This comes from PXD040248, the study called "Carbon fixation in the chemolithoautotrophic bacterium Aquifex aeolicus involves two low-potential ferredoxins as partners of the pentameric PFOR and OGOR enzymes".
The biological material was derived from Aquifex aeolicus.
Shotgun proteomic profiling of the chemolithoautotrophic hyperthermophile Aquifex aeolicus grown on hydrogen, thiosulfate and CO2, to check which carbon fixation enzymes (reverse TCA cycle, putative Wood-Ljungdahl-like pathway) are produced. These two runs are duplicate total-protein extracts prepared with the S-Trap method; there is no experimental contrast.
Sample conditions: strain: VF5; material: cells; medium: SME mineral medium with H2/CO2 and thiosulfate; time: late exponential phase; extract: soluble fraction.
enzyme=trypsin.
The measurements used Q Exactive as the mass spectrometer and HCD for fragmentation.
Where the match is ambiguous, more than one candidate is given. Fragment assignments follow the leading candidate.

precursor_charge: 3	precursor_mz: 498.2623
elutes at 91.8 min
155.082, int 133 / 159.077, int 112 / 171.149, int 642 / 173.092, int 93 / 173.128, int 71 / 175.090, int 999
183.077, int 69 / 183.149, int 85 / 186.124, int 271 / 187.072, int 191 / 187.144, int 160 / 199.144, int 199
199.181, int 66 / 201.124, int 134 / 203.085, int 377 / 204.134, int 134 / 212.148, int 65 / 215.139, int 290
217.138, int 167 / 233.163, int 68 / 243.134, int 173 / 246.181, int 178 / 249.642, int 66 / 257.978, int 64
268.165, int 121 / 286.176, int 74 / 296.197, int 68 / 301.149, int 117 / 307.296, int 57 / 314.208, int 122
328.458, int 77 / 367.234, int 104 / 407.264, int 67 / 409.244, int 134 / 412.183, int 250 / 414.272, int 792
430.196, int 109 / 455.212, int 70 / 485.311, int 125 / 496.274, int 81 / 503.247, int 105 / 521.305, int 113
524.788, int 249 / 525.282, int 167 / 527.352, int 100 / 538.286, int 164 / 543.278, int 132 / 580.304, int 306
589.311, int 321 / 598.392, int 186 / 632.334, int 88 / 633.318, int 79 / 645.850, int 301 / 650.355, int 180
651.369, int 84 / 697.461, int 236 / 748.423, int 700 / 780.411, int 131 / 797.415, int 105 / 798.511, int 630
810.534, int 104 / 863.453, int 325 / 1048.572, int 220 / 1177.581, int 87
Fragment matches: y2 (246.181), y3 (409.244), y4 (538.286), y5 (651.369), y6 (748.423), y7 (863.453), y8++ (496.274), y9 (1048.572), y9++ (524.788), y10++ (589.311), y11++ (645.850), b2 (203.085), y10-H2O++ (580.304), a2 (175.090), int(GKD) (301.149), int(EGKD) (430.196), int(DPLE) (455.212), int(PLEY) (503.247)
Suggested sequence: AMIEGKDPLEYVK
ID confidence: almost certain, 99%
PTMs: none
Precursor error: +0.5 ppm
Backbone bonds with an ion: 10 of 12
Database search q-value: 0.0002
Order not fixed by the main ion series: A1-M2, V12-K13
Probably mixed in: VVSLIAPIGK/2 at m/z 498.83, with b2 (199.144), y2 (204.134), b3 (286.176), y4 (414.272), y5 (485.311), y6 (598.392), y8 (798.511)